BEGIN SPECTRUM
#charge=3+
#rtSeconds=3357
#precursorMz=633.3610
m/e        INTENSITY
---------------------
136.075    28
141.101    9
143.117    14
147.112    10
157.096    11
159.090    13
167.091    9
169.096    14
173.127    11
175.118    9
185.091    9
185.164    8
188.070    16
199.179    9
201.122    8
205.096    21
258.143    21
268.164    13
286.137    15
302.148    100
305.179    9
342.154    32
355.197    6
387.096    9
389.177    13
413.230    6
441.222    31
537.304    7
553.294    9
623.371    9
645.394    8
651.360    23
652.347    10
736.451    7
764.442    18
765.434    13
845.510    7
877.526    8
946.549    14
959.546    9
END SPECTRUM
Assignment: (+57.02)-VEPAVSSIVNSIQVLASK 40%
Peak annotations:
y1 147.112
y3 305.179
y6 645.394
y8 845.510
y9 959.546
b1 157.096
b2 286.137
b5 553.294
y4-NH3++ 201.122
a2 258.143
a3 355.197

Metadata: The sample: genotype: wild type. Proteins were cut into peptides with trypsin. MS2 fragmentation method: HCD.